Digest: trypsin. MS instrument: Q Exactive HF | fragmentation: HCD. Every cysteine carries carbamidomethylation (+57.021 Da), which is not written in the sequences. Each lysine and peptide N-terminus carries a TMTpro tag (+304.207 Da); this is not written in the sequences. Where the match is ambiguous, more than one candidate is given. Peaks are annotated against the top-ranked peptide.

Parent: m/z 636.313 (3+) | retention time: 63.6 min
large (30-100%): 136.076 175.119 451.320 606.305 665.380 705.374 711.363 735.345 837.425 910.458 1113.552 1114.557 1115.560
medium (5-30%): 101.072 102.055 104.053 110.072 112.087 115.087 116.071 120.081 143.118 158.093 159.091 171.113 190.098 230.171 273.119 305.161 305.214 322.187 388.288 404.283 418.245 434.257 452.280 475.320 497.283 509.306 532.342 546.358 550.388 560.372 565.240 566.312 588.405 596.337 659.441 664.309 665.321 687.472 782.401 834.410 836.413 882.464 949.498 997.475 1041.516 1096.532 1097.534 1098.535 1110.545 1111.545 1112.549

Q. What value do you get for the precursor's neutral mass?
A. With 1.00728 as the proton mass, (m/z − 1.00728) × 3 = 1905.917 Da.

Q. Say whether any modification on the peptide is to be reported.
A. No.

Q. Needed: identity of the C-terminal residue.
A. Residue: arginine (R).

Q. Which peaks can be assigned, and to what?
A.
- y1 +R, 175.119
- y5, 565.240
- y6 +V, 664.309
- y7 +A, 735.345
- y8 +V, 834.410
- y9 +Y, 997.475
- b1 +F, 452.280
- b2 +G, 509.306
- b3 +S, 596.337
- b4 +D, 711.363
- b5 +A, 782.401
- b6 +Q, 910.458
- y1-NH3, 158.093
- y2-NH3, 273.119
- a6, 882.464
- immonium Q, 101.072
- immonium M, 104.053
- immonium R-NH3, 112.087
- immonium F, 120.081
- immonium Y, 136.076
- tag ion, 305.214

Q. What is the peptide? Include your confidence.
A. FGSDAQYVAVGSMDR, probability 99%
Looks chimeric with: EGDVMLFR (2+), giving y2 322.187, y4 566.312, b3 606.305, y5 665.380, b4 705.374, b5 836.413, y7 837.425, b6 949.498